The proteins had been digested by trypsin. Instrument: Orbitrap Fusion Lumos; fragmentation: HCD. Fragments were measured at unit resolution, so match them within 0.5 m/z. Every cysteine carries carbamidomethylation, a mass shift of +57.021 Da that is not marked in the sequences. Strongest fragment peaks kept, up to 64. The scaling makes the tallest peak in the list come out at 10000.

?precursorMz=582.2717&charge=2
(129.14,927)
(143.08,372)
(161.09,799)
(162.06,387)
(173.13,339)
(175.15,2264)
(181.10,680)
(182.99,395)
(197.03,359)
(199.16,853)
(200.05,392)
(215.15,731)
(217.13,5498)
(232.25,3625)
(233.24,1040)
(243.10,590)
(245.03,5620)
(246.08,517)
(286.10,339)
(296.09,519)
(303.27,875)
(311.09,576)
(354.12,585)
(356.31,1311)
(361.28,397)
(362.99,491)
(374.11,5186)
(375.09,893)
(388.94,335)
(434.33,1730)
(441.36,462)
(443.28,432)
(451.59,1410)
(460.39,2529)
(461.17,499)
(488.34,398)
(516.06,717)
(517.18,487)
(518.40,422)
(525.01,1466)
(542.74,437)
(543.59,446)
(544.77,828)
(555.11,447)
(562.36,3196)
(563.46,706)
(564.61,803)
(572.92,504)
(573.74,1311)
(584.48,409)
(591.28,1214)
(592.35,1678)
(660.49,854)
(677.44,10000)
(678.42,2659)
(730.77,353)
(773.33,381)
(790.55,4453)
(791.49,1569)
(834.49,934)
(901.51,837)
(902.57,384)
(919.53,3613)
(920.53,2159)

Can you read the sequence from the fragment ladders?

The precursor sits at m/z 582.2717 with charge 2+, so the neutral mass is 1162.529 Da.

In the y series, reading runs from the C-terminus and begins at water plus a proton (19.018):
y1 175.15: +156.13 = R
y2 303.27: +128.12 = K/Q
y3 434.33: +131.06 = M
y4 562.36: +128.03 = K/Q
y5 677.44: +115.08 = D
y6 790.55: +113.11 = L/I
y7 919.53: +128.98 = E
The last y ion falls 244.01 short of MH+, which corresponds to a gap (could be D + E, or F + P, or L/I + M, or M(+15.99) + P, in either order)

The b-ion series, read from the N-terminus, with a start of 1.007 (one proton):
b2 245.03: +244.02 = a gap (could be D + E, or F + P, or L/I + M, or M(+15.99) + P, in either order)
b3 374.11: +129.08 = E

Putting the steps together: [244.02 Da]ELD(K/Q)M(K/Q)R. This is not a full sequence. L stands for leucine or isoleucine, which have the same mass.

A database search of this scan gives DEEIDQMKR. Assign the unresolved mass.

The gap of 244.02 is DE, calculated 244.070.
Calculated mass 1162.529 Da; observed 1162.529 Da.

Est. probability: 99%
Labelled peaks: y1 (175.15), a2 (217.13), b2 (245.03), y2 (303.27), b3 (374.11), b3 isotope (375.09), y3 (434.33), y7²⁺ (460.39), y8²⁺ (525.01), y4 (562.36), y4 isotope (563.46), y5 (677.44), y5 isotope (678.42), y6 (790.55), y6 isotope (791.49), y7-H2O (901.51), y7 (919.53), y7 isotope (920.53)